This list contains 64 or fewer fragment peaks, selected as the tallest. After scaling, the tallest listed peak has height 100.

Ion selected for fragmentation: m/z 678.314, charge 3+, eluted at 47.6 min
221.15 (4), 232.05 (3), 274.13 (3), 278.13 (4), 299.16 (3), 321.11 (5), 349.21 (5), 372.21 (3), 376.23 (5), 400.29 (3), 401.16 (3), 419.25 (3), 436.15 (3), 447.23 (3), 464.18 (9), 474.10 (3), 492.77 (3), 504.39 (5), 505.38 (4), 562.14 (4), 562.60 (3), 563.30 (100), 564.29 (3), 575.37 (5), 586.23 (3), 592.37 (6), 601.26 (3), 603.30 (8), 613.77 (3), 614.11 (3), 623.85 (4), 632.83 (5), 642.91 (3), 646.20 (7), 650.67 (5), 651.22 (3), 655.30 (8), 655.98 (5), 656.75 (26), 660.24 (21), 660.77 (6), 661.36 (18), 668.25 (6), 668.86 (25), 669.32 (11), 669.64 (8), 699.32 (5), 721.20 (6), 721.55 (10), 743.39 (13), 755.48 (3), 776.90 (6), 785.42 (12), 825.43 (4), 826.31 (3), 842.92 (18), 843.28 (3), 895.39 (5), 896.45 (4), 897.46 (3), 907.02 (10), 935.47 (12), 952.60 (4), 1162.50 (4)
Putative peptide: YGGADQEPAC(cam)IKPGEGEVR - high
PTMs: carbamidomethylation on C10
Chemical formula: C85H133N25O31S
Monoisotopic mass: 2031.9320 Da
Explained intensity: 29%
Bond coverage: 11 of 18
Protein match: Uncharacterized protein (AB1Y20_014704, A0AB34IE83)
Position in protein: 304-322
Observed mass: 2031.920 Da
Residues the ladder does not order: P8-C10, P13-E17, V18-R19
Peak labels: y2 (274.13), y7 (743.39), y9++ (492.77), y12++ (656.75), y13++ (721.55), y14++ (785.42), y15++ (842.92), y17++ (907.02), y18++ (935.47), b2 (221.15), b3 (278.13), b4 (349.21), b5 (464.18), b6 (592.37), b7 (721.20), b11 (1162.50)

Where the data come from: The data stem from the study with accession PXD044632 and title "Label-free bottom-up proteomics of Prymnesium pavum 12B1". organism=Prymnesium parvum. Sample conditions: strain: 12B1; material: lyophilized cell pellet; extract: tryptic peptides (urea/SDS lysate). Proteins were subjected to digestion with trypsin. Fragmentation by CID; spectra measured on Orbitrap Fusion. Fragment m/z values are accurate only to about 0.5.